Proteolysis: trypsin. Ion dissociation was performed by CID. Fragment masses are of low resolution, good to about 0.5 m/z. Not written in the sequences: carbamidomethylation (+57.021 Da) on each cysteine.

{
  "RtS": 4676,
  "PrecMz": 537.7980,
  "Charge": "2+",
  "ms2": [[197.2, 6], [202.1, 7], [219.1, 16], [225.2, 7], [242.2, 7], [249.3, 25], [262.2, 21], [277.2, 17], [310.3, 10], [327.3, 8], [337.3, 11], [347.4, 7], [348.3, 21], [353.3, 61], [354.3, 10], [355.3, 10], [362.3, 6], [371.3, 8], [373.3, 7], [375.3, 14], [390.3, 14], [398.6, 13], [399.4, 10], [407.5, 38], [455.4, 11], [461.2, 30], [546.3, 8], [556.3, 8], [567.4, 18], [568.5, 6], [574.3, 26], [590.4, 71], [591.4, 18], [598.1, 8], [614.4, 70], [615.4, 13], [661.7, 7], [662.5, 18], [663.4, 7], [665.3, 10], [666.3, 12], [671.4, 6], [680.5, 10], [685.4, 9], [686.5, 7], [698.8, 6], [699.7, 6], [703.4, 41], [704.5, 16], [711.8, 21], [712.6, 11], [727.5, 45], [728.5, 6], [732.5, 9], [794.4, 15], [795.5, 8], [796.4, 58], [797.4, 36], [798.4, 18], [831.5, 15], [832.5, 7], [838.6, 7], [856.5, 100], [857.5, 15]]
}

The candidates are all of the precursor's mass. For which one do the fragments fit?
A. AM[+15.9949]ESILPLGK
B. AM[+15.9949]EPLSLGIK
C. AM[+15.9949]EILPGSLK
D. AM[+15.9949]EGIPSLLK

Pick C, AM[+15.9949]EILPGSLK. Tally of matched b and y ions: 5 for A, 4 for B, 9 for C and 6 for D.

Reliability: very strong, 99%
Marked peaks: 347.4 [y3 +SLK] | 614.4 [y6 +LPG] | 727.5 [y7 +I] | 856.5 [y8 +E] | 219.1 [b2 +AM[+15.9949]] | 348.3 [b3 +E] | 461.2 [b4 +I] | 574.3 [b5 +L] | 671.4 [b6 +P] | 838.6 [y8-H2O] | 202.1 [b2-NH3] | 556.3 [b5-H2O] | 546.3 [a5] | 615.4 [y6 13C] | 857.5 [y8 13C]